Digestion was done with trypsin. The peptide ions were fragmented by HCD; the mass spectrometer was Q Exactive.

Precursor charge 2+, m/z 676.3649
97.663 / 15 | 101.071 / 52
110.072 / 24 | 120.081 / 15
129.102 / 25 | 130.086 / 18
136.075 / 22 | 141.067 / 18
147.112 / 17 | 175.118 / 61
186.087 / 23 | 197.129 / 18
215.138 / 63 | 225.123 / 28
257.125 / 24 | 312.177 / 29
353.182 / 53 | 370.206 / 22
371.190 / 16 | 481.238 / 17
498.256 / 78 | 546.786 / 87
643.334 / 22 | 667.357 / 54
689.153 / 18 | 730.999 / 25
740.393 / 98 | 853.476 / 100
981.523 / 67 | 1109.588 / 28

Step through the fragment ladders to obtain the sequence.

For the precursor at m/z 676.3649 in charge state 2+, the neutral mass is 1350.715 Da.

y series read C-terminus first; origin at water plus a proton (19.018):
y1 175.118: +156.100 = R
y2 312.177: +137.059 = H
y3 498.256: +186.079 = W
y ion 740.393: +242.137 = possibly E + L/I, or K + N
y ion 853.476: +113.083 = L/I
y ion 1109.588: +256.112 = tentatively Q + Q
MH+ exceeds the last y ion by 242.13, corresponding to possibly E + L/I, or K + N

So far the sequence reads {242.13}{256.112}L{242.137}WHR, with masses in place of the unread parts. Mass does not tell L from I, so L stands for either.

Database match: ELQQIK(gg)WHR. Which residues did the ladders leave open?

EL weighs 242.127, for the gap of 242.13.
QQ weighs 256.117, for the gap of 256.112.
K(gg) weighs 242.138, for the gap of 242.137.
Peptide mass: 1350.716 Da (calculated).

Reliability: secure
Peak assignments:
175.118: y1
312.177: y2
498.256: y3
740.393: y4
853.476: y5
1109.588: y7
371.190: b3
546.786: y7-NH3^2
225.123: b2-H2O
353.182: b3-H2O
481.238: b4-H2O
215.138: a2
667.357: prec-H2O^2
257.125: internal-QQ
370.206: internal-LQQ
101.071: imm. Q
110.072: imm. H